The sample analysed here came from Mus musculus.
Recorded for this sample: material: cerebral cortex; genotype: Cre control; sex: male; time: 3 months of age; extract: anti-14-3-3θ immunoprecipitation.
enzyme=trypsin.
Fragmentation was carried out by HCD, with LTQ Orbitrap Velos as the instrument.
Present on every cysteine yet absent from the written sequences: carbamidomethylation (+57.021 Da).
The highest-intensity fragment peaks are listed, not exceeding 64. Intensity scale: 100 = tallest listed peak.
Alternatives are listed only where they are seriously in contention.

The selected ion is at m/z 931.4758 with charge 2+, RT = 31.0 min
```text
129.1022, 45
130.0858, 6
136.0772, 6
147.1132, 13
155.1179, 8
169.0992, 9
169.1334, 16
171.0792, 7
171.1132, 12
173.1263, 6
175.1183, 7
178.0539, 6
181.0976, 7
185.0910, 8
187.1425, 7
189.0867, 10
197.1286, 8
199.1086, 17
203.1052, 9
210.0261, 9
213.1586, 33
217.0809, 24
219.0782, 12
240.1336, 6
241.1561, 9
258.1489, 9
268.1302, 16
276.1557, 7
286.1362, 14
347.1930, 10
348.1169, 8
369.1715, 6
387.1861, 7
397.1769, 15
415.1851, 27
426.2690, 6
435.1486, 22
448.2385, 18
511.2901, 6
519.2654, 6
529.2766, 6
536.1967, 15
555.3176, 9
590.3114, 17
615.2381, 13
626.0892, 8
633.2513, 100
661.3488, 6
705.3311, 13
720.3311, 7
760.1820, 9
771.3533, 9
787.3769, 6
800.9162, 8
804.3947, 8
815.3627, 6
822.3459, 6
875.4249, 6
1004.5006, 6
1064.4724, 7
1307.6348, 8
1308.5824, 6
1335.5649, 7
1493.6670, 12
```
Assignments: 129.1022 y1-H2O, 130.0858 y1-NH3, 147.1132 y1, 213.1586 a2, 241.1561 b2, 258.1489 y2-H2O, 276.1557 y2, 347.1930 y3, 415.1851 internal EAVD, 426.2690 b4, 448.2385 y4, 555.3176 b5, 590.3114 y6, 705.3311 y7, 787.3769 y8-NH3, 804.3947 y8, 1004.5006 y10, 1307.6348 y13, 1493.6670 y15
Leading candidate: (+26)-TLKGETTTEAVDAATAEK
Estimated probability: 85%
PTMs: an acetaldehyde adduct on the N-terminus; Calculated mass: 1860.9317 Da; Precursor error: +2.9 ppm; Matched intensity: 34%; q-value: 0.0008; Organism: Streptococcus sp.; Measured neutral mass: 1860.937 Da